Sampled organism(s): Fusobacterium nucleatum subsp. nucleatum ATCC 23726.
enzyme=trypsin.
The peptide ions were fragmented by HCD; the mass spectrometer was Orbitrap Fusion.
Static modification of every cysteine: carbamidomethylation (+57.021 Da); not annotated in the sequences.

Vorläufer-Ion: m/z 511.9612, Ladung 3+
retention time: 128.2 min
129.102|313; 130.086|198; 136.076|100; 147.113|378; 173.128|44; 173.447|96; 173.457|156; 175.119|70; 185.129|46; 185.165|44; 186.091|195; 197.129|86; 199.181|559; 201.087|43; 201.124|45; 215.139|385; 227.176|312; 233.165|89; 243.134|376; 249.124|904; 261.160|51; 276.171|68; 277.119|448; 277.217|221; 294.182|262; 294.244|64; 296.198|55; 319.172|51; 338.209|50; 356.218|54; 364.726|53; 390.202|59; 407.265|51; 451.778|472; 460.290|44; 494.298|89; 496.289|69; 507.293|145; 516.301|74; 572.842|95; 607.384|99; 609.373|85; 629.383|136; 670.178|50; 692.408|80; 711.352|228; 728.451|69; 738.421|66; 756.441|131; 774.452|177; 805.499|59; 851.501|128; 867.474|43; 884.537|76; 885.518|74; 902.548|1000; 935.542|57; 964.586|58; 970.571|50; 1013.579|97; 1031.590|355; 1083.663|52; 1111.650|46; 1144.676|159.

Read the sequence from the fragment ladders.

For precursor m/z 511.9612 and charge 3+: neutral mass 1532.862 Da.

The y series goes from the C-terminus, and its starting value is water plus a proton (19.018):
y1 147.113: +128.095 = K
y2 294.182: +147.069 = F
y3 407.265: +113.083 = L/I
y5 692.408: +285.143 = a gap that fits E + R, or V + W (order open)
y6 805.499: +113.091 = L/I
y7 902.548: +97.049 = P
y8 1031.590: +129.042 = E
y9 1144.676: +113.086 = L/I
Subtract the last y ion from the whole peptide (MH+): 389.19 = unidentified residues

Start at 1.007 (a proton) and follow the b series from the N-terminus:
b2 277.119: +276.112 = a gap that fits E + F (order open)
b3 390.202: +113.083 = L/I

That gives [276.112 Da]LLEPL[285.143 Da]LFK; these steps do not settle the rest. Each L may be isoleucine.

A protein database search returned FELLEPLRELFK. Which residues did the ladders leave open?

Gap 276.112 -> FE (276.111)
Gap 285.143 -> RE (285.144)
The peptide's calculated mass is 1532.860 Da.

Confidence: secure
Ion assignments:
147.113  y1
294.182  y2
407.265  y3
692.408  y5
805.499  y6
902.548  y7
451.778  y7++
1031.590  y8
516.301  y8++
1144.676  y9
572.842  y9++
629.383  y10++
277.119  b2
390.202  b3
129.102  y1-H2O
130.086  y1-NH3
276.171  y2-H2O
884.537  y7-H2O
885.518  y7-NH3
1013.579  y8-H2O
507.293  y8-H2O++
249.124  a2
199.181  LL-CO internal
215.139  EL-CO internal
227.176  LL internal
233.165  LF-CO internal
243.134  EL internal
261.160  LF internal
338.209  ELL-H2O internal
356.218  ELL internal
496.289  EPLR internal
609.373  PLREL internal
756.441  PLRELF internal